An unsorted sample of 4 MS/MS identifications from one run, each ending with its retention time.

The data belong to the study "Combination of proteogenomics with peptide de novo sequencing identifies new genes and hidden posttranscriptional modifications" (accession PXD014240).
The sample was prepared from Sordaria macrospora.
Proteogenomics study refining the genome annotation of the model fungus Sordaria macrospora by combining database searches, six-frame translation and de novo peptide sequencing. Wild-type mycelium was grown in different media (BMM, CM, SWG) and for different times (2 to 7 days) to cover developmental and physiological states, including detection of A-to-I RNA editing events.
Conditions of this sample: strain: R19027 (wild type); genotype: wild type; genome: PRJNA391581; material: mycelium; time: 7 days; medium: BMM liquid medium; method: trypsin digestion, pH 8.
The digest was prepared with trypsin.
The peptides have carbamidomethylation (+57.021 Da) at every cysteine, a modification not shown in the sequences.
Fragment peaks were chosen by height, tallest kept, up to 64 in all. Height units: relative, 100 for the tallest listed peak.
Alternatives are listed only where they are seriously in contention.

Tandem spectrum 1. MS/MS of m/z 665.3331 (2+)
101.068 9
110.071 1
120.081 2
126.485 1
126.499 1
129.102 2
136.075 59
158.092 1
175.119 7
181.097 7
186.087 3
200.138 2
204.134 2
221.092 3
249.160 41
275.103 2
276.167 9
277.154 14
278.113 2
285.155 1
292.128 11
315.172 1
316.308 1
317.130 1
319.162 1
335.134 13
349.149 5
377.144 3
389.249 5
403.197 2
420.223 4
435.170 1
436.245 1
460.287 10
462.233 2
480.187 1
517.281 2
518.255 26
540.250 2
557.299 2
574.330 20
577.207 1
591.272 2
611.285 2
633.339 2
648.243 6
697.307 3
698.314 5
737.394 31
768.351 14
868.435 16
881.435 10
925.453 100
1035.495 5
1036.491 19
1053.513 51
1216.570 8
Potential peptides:
* IYQGMYNAITR (near certain, 99%)
Matched peaks:
ion	m/z
y1	175.119
y2	276.167
y3	389.249
y4	460.287
y5	574.330
y6	737.394
y7	868.435
y8	925.453
y9	1053.513
y10	1216.570
b2	277.154
b4	462.233
y1-NH3	158.092
y5-NH3	557.299
y9-H2O	1035.495
y9-H2O^2	518.255
b9-H2O	1036.491
a2	249.160
internal QG	186.087
internal YN	278.113
internal YQ	292.128
internal QGM	317.130
internal YQG	349.149
internal YQGM	480.187
Imm-Y	136.075
Retention time: 41.0 min

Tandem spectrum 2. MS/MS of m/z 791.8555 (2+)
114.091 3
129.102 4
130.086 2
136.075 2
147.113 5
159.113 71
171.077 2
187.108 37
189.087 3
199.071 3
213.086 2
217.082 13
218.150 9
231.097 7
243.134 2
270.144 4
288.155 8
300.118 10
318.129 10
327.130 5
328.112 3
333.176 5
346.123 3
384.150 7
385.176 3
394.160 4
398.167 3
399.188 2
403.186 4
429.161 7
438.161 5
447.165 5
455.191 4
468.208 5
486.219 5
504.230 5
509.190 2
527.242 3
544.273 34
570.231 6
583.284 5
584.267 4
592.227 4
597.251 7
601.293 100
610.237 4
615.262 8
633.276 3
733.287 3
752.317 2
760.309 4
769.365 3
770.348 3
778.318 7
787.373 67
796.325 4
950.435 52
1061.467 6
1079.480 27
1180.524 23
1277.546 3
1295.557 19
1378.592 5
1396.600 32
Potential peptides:
* SVTDTEYWGPNDAK (near certain, 99%)
Matched peaks:
ion	m/z
y1	147.113
y2	218.150
y3	333.176
y5	544.273
y6	601.293
y7	787.373
y8	950.435
y9	1079.480
y10	1180.524
y11	1295.557
y12	1396.600
b2	187.108
b3	288.155
b4	403.186
b5	504.230
b6	633.276
y1-H2O	129.102
y1-NH3	130.086
y5-NH3	527.242
y6-H2O	583.284
y6-NH3	584.267
y7-H2O	769.365
y7-NH3	770.348
y9-H2O	1061.467
y11-H2O	1277.546
y12-H2O	1378.592
b3-H2O	270.144
b4-H2O	385.176
b5-H2O	486.219
b6-H2O	615.262
b7-H2O	778.318
a2	159.113
internal TD-CO	189.087
internal TD-H2O	199.071
internal TE-H2O	213.086
internal TD	217.082
internal TE	231.097
internal TDT-H2O	300.118
internal TDT	318.129
internal PND	327.130
internal DTE-H2O	328.112
internal DTE	346.123
internal GPND	384.150
internal TEY	394.160
internal PNDA	398.167
internal DTEY	509.190
Imm-Y	136.075
Retention time: 38.1 min

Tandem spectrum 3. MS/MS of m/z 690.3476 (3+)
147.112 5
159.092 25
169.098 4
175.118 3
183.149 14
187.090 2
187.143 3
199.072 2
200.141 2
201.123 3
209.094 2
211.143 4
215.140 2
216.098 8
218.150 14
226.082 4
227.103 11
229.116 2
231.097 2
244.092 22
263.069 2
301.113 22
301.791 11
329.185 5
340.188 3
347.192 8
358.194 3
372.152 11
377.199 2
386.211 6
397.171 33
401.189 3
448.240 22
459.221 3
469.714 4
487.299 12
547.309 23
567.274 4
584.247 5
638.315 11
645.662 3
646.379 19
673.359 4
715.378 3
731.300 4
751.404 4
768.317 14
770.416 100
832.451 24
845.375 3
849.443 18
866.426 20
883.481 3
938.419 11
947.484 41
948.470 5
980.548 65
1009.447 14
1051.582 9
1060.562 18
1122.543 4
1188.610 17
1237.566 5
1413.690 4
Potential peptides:
* NEGAPPSDLGALDWVVTEAK (near certain, 99%)
Matched peaks:
ion	m/z
y1	147.112
y2	218.150
y3	347.192
y4	448.240
y5	547.309
y6	646.379
y7	832.451
y8	947.484
y9	1060.562
y11	1188.610
y16^2	849.443
b2	244.092
b3	301.113
b4	372.152
b8	768.317
b10	938.419
b11	1009.447
b12	1122.543
b13	1237.566
y2-H2O	200.141
y2-NH3	201.123
y3-H2O	329.185
b2-H2O	226.082
a2	216.098
internal AP	169.098
internal DL	229.116
internal TE	231.097
internal PPSD	397.171
internal PPSDLG	567.274
Imm-W	159.092
Retention time: 83.3 min

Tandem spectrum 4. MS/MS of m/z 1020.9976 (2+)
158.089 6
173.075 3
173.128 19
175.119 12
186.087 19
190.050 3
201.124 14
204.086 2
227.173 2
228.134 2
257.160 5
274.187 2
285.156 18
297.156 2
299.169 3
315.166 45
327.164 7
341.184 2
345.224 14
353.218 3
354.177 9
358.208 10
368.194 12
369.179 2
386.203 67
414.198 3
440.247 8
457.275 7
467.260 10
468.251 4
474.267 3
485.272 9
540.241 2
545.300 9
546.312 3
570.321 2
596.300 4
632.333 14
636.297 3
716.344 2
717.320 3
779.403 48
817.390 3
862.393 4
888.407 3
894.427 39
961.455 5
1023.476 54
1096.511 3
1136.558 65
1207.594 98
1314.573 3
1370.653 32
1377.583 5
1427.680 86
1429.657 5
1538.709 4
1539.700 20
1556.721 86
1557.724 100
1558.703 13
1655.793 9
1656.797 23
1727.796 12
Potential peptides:
* SINAVEGYALEDFSAEAVR (near certain, 99%)
Matched peaks:
ion	m/z
y1	175.119
y2	274.187
y3	345.224
y4	474.267
y5	545.300
y6	632.333
y7	779.403
y8	894.427
y9	1023.476
y10	1136.558
y11	1207.594
y12	1370.653
y13	1427.680
y14	1556.721
y15	1655.793
b2	201.124
b3	315.166
b4	386.203
b5	485.272
y2-NH3	257.160
y14-H2O	1538.709
y14-NH3	1539.700
b3-H2O	297.156
b4-H2O	368.194
b4-NH3	369.179
b5-H2O	467.260
b6-H2O	596.300
b9-NH3	888.407
a2	173.128
a4	358.208
a5	457.275
internal NA	186.087
internal IN	228.134
internal NAV	285.156
internal INA	299.169
internal NAVE	414.198
y14 13C	1557.724
Retention time: 73.9 min